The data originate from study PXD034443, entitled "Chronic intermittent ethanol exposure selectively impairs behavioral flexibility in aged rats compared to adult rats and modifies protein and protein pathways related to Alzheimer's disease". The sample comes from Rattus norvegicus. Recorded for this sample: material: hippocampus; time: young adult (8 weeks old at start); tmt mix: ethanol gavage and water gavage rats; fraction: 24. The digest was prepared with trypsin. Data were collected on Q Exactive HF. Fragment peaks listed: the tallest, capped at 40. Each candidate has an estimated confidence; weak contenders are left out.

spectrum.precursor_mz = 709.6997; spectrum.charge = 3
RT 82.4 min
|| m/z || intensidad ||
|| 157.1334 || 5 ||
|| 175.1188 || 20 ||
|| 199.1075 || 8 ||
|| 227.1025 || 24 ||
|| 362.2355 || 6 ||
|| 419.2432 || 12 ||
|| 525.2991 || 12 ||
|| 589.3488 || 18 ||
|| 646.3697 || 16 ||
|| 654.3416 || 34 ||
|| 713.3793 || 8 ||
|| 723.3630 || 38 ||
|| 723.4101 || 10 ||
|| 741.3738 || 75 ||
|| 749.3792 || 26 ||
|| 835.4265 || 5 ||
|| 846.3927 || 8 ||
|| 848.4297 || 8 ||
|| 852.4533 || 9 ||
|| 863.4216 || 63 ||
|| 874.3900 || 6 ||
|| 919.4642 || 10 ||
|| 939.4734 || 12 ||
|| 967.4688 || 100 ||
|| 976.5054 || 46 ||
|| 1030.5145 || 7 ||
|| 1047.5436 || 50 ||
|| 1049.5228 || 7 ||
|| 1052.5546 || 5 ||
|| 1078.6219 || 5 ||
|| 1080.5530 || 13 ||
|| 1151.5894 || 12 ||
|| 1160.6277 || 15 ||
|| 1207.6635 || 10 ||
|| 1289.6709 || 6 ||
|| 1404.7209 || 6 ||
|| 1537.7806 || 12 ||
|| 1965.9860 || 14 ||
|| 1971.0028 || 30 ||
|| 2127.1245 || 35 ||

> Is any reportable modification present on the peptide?
Yes, the peptide is modified: a TMTpro tag on the N-terminus and carbamidomethylation on C11.

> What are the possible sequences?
{"[TMTpro]-GYESPEIALNC[Carbamidomethyl]GIMLR": "99%"}

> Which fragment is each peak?
175.1188  y1
199.1075  internal PE-28
227.1025  internal PE
362.2355  b1
419.2432  y3
525.2991  b2
589.3488  y5
654.3416  b3
713.3793  a4
723.3630  b4-18
741.3738  b4
749.3792  y6
846.3927  y7-17
863.4216  y7
939.4734  a6
967.4688  b6
976.5054  y8
1030.5145  y9-17
1047.5436  y9
1052.5546  a7
1080.5530  b7
1151.5894  b8
1160.6277  y10
1289.6709  y11
Likely co-fragmented peptide: [TMTpro]-RFDEILEASDGIMVAR, 3+, precursor 709.38. Ions: y6 646.3697, b3 723.4101, y8 848.4297, b4 852.4533, y9 919.4642, b6 1078.6219, b7 1207.6635, b11 1537.7806